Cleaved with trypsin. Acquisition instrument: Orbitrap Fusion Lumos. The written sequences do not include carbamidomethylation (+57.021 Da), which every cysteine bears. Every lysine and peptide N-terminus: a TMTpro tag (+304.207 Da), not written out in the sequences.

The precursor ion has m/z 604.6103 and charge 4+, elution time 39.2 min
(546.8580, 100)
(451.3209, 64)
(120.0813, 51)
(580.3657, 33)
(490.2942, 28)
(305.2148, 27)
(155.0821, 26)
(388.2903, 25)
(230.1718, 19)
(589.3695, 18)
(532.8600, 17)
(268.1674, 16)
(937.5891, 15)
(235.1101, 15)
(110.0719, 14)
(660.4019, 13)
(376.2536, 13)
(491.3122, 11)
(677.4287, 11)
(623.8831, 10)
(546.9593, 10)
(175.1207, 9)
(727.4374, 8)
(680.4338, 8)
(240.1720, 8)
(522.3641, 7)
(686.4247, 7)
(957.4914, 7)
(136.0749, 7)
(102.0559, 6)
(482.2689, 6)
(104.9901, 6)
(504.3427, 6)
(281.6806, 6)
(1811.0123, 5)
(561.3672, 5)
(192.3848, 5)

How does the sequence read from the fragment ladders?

The precursor has m/z 604.6103 and charge 4+, which gives a neutral mass of 2414.412 Da.

y series, read from the C-terminus, beginning at water plus a proton (19.018):
y1 451.3209: +432.3031 = K(+304.21)
y2 580.3657: +129.0448 = E
y3 727.4374: +147.0717 = F
y5 957.4914: +230.0540 = maybe D + D
Subtract the last y ion from the whole peptide (MH+): 1457.93 = an unresolved gap

In the b series, reading runs from the N-terminus and begins at a proton (1.007):
b1 376.2536: +375.2463 = A with the terminal +304.21
b2 490.2942: +114.0406 = N
b3 589.3695: +99.0753 = V
b4 660.4019: +71.0324 = A

Between the cleavages of b 660.4019 and y 957.4914, by the precursor mass: 798.53 = an unresolved gap

So far the sequence reads ANVA<gap 798.53><gap 230.0540>FEK, with masses in place of the unread parts.

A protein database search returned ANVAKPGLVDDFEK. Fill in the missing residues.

K[TMTpro]PGLV weighs 798.529, for the gap of 798.53.
DD weighs 230.054, for the gap of 230.0540.
Its calculated mass is 2414.399 Da, and the precursor gives 2414.412.

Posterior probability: 99%
Assigned peaks: immonium E (102.0559) | immonium F (120.0813) | int. PG (155.0821) | int. PGL (268.1674) | y2-H2O²⁺ (281.6806) | whole tag (305.2148) | b1 (376.2536) | y1 (451.3209) | b2 (490.2942) | b5²⁺ (546.8580) | a3 (561.3672) | y2 (580.3657) | b3 (589.3695) | b7²⁺ (623.8831) | b4 (660.4019) | b8²⁺ (680.4338) | y3 (727.4374) | y5 (957.4914)